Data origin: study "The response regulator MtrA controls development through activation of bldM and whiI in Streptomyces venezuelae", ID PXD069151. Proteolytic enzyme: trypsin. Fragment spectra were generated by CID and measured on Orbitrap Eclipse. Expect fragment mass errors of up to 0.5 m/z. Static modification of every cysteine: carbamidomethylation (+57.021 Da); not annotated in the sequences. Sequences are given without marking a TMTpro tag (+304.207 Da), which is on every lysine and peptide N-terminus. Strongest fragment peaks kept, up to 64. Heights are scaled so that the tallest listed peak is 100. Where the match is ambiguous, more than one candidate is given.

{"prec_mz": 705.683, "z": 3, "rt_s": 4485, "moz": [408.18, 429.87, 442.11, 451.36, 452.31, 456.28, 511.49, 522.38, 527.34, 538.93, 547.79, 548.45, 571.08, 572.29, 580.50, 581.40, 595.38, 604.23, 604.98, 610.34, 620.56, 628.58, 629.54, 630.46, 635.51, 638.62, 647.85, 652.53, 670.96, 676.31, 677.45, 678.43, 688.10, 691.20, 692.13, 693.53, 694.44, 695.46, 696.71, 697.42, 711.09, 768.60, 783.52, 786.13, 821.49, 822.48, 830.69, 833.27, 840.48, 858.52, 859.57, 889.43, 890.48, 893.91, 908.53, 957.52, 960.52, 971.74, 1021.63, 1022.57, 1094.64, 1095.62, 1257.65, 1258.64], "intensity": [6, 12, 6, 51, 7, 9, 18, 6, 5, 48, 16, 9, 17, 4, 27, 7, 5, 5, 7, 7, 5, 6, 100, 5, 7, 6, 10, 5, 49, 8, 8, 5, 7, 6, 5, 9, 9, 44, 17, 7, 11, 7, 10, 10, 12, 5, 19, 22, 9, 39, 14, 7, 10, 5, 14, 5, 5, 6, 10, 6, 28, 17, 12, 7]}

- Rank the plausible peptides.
  1. DSQWSWYYDEK: 0.99

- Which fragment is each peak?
  y4++ 429.87, y1 451.36, y1 M+1 452.31, y5++ 511.49, b6-H2O++ 538.93, b6++ 547.79, y2 580.50, y2 M+1 581.40, y6-H2O++ 595.38, b7++ 629.54, b3 635.51, y7++ 647.85, y3 695.46, b8++ 711.09, b9++ 768.60, b4 821.49, b4 M+1 822.48, b10++ 833.27, y4-H2O 840.48, y4 858.52, y4 M+1 859.57, b5-H2O 890.48, b5 908.53, y5 1021.63, y5 M+1 1022.57, b6 1094.64, b6 M+1 1095.62, b7 1257.65, b7 M+1 1258.64

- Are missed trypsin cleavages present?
  There are none.

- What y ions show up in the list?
  y1, y2, y3, y4, y5 and y7.

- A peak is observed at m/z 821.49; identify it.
  m/z: 821.49 | Ion: b4 | Description: the first 4 residues (DSQW), charge 1+